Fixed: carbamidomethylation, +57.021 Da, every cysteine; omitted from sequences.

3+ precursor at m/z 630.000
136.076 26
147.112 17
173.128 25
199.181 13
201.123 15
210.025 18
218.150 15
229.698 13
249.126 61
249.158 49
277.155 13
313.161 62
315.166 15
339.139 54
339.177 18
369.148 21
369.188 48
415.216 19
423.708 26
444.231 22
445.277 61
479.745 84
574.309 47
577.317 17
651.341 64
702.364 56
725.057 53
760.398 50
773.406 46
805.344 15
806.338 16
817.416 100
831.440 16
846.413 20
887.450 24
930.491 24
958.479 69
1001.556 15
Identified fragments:
y1 +K	147.112
y4 +IQG	445.277
y6 +PW[Dioxidation]	760.398
y7 +G	817.416
y8 +I	930.491
y9 +A	1001.556
b5	574.309
b6 +Q	702.364
b7 +A	773.406
b8 +N	887.450
b8^2+	444.231
b9 +A	958.479
b9^2+	479.745
y3-NH3	315.166
b3-NH3	415.216
Best hit: RQFAAQANAIGPW[Dioxidation]IQGK
Estimated confidence: 0.90
Not ruled out: -
Intensity explained: 49%
From protein: Alpha-actinin-3 (Actn3, O88990)
Observed mass: 1886.978 Da
Order not fixed by the main ion series: R1-A5, P12-W13, I14-G16

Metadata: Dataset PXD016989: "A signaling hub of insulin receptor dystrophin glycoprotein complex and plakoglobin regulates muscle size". The sample comes from Mus musculus. Sample conditions: extract: anion exchange (Resource Q) protein complex fraction, SDS-PAGE lane in-gel digest. Protease used: trypsin. Run on Q Exactive, fragmented with HCD.